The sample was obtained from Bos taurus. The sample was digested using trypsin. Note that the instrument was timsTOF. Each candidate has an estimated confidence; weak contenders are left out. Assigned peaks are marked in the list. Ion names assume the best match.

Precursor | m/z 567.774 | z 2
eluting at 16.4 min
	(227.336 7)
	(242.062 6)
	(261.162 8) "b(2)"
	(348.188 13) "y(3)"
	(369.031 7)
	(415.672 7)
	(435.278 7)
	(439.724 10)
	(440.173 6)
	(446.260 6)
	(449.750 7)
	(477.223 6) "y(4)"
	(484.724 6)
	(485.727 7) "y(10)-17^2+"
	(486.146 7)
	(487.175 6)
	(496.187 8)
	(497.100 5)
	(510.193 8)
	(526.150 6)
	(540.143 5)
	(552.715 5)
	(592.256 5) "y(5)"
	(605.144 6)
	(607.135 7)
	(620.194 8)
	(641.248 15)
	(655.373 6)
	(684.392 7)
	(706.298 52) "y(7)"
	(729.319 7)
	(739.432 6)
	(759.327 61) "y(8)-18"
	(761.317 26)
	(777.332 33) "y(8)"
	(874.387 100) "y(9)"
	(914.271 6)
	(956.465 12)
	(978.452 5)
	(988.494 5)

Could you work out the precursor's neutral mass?
Computed: 1133.533 Da. Method: (m/z − 1.00728) × 2.

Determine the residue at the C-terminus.
The residue is lysine (K).

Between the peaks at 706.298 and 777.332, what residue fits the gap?
The spacing comes out at 71.034. That corresponds to alanine (A), residue mass 71.037.

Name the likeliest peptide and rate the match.
FLPAGGDENSK
Reliability: firm, 99%
Also possible: nothing close